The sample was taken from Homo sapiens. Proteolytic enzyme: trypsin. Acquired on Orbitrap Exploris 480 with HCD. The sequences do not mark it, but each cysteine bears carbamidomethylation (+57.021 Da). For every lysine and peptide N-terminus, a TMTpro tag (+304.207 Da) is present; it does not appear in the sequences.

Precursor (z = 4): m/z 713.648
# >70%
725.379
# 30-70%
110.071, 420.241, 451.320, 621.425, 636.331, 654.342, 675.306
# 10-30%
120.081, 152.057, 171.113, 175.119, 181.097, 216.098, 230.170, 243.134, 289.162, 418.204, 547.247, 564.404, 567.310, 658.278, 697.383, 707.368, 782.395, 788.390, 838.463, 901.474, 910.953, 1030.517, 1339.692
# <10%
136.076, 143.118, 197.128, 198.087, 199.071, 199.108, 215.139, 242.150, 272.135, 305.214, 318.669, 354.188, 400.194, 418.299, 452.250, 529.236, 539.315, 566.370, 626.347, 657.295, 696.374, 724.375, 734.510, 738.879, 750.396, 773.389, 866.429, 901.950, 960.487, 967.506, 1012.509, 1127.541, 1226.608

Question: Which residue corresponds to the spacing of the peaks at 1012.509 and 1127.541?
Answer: Gap: 115.032 | Match: aspartate (D) | Residue mass: 115.027

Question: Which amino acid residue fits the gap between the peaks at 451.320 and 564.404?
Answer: Observed 113.084, residue mass 113.084, matched to leucine or isoleucine (L/I).

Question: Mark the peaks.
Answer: 110.071: imm H; 305.214: tag ion; 451.320: y1; 452.250: b1; 564.404: y2; 621.425: y3; 696.374: b3; 734.510: y4; 738.879: b10^2; 773.389: b11-H2O^2; 782.395: b11^2; 901.950: b13-H2O^2; 910.953: b13^2; 960.487: b14^2; 1012.509: b6; 1127.541: b7; 1226.608: b8; 1339.692: b9

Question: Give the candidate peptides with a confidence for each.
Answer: {"M[Oxidation]MITSQDVLHSWAVPTLGLK": "probable, 95%"}

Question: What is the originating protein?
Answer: Cytochrome c oxidase subunit 2 (MT-CO2, P00403), residues 152 to 171.

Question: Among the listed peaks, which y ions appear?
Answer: y1, y2, y3 and y4.

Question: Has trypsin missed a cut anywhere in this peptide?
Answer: No missed cleavages.

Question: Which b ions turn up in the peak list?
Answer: b1, b3, b6, b7, b8, b9, b10, b11, b13 and b14.